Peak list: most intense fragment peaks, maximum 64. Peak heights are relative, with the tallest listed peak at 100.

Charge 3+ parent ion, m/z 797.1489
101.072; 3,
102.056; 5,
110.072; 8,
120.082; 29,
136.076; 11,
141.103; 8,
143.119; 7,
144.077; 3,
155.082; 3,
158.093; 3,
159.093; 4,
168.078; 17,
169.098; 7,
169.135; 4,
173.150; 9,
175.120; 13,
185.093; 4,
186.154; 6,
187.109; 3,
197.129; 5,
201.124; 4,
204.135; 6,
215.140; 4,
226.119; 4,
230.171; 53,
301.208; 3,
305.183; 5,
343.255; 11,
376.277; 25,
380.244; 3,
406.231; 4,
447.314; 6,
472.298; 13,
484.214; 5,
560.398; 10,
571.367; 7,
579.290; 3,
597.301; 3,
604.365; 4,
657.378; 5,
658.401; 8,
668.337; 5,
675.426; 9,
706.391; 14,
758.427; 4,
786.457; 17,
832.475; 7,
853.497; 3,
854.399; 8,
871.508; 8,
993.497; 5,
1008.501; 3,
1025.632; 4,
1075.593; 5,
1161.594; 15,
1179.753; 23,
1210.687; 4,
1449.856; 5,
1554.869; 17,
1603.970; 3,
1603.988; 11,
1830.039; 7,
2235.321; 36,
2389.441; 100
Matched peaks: 101.07 Q immonium, 102.06 E immonium, 120.08 F immonium, 230.17 cleaved tag, 343.26 b1, 376.28 y1, 447.31 y2, 472.30 b2, 560.40 y3, 571.37 b3, 658.40 b4, 675.43 y4, 786.46 b5, 1179.75 y6, 1210.69 b9, 1603.99 y10, 1830.04 b12, 2389.44 prec
Possible identities:
1. (+229.16)-LEVSQPVLDFK(+229.16)DIAK(+229.16) (confidence 0.99)
Mods: a TMT 6/10/11-plex tag on the N-terminus, a TMT 6/10/11-plex tag on K11 and a TMT 6/10/11-plex tag on K15
Chemical formula: C102[13C]12H188N21[15N]3O30
Error: +0.5 ppm
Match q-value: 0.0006
Source protein: Glutamate synthase [NADPH] large chain (gltB1, Q0K672)
Position in protein: 591-605
Neutral mass: 2388.425 Da
Order not fixed by the main ion series: P6-D9, F10-K11

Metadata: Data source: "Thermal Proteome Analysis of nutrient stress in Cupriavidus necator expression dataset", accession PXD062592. In terms of species, the sample is from Cupriavidus necator H16. Experimental condition: strain: H16; material: cells. The digestion used trypsin. The instrument in this experiment was Q Exactive. Peaks come from MaxQuant's processed lists, in which most multiply charged fragments are given as 1+.